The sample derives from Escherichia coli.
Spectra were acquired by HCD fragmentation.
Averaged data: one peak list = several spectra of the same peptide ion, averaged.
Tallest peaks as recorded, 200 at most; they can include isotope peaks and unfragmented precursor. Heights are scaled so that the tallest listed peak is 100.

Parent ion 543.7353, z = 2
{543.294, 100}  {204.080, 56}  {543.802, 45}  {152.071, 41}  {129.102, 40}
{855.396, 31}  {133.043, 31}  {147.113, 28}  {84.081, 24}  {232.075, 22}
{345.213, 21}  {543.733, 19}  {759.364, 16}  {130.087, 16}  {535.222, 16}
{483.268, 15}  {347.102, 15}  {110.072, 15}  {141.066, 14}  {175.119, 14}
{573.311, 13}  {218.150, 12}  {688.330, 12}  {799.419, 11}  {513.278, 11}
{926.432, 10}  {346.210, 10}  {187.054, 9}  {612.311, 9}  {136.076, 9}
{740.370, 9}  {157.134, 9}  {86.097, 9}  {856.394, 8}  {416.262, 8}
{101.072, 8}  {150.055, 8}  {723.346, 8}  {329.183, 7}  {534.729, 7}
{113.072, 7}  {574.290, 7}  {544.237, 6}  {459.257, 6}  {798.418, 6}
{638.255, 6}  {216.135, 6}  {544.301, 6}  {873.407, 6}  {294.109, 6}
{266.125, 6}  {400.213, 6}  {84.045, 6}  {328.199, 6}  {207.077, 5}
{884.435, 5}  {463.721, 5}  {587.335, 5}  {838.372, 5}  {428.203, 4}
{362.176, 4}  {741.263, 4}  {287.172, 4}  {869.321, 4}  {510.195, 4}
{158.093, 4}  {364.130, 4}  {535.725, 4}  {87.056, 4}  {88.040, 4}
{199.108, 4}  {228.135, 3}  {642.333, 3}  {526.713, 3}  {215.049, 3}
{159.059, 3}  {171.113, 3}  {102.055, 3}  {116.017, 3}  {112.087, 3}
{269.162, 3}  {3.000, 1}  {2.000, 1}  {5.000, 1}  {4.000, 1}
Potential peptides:
1. C(cam)ADQEHQAK (0.99)
Elemental formula: C42H67N15O17S
Monoisotopic mass: 1085.4560 Da
Share of listed intensity explained: 50%
Source protein: Phosphoribosylformylglycinamidine synthase (purL, P15254)
Residues: 1001-1009
Taxon: Escherichia coli
Stretches of unproven order: none
Assignments: 147.11 (y(1)), 218.15 (y(2)), 346.21 (y(3)), 483.27 (y(4)), 612.31 (y(5)), 740.37 (y(6)), 855.40 (y(7)), 428.20 (y(7)++), 926.43 (y(8)), 463.72 (y(8)++), 232.08 (b(2)), 347.10 (b(3)), 741.26 (b(6)), 869.32 (b(7)), 129.10 (y(1)-H2O), 130.09 (y(1)-NH3), 328.20 (y(3)-H2O), 329.18 (y(3)-NH3), 723.35 (y(6)-NH3), 362.18 (y(6)-NH3++), 838.37 (y(7)-NH3), 133.04 (a(1)), 204.08 (a(2)), 534.73 (prec-H2O++), 535.22 (prec-NH3++), 543.73 (prec++), 266.13 (internal HQ), 510.20 (internal DQEH), 84.05 (immonium E-H2O), 84.08 (immonium K-NH3), 88.04 (immonium D), 101.07 (immonium Q), 102.06 (immonium E), 110.07 (immonium H), 535.73 (prec-NH3++ M+1), 544.24 (prec++ M+1), 856.39 (y(7) M+1)